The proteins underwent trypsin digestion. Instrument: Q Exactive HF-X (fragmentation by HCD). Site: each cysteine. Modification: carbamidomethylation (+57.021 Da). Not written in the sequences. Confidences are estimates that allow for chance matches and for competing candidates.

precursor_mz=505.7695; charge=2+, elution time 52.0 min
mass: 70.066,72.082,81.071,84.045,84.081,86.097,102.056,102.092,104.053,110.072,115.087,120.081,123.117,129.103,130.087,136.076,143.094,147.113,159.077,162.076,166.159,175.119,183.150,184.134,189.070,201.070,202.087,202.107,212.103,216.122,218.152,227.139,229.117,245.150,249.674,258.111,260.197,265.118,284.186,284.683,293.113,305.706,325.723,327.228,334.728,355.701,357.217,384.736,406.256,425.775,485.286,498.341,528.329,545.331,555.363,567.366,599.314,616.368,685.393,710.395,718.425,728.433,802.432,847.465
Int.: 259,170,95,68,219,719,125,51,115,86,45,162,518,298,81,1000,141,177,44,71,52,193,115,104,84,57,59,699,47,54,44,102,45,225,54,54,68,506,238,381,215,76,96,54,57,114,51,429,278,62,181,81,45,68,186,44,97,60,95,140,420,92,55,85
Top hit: YEYGPILR (confidence 0.99)
Mods: none | Calculated mass: 1009.5233 Da | Precursor error: +1.2 ppm | Intensity explained: 37% | Backbone bonds with an ion: 5 of 7 | Observed mass: 1009.524 Da
Fragment ions: 175.119: y1, 498.341: y4, 249.674: y4++, 555.363: y5, 718.425: y6, 847.465: y7, 293.113: b2, 265.118: a2, 70.066: P immonium, 84.045: E-H2O immonium, 86.097: L/I immonium, 102.056: E immonium, 136.076: Y immonium
Probably mixed in: KNLNELDAAADVIK, charge 3, m/z 505.28; its peaks: 147.113: y1, 260.197: y2, 545.331: y5, 599.314: b5, 616.368: y6, 802.432: y8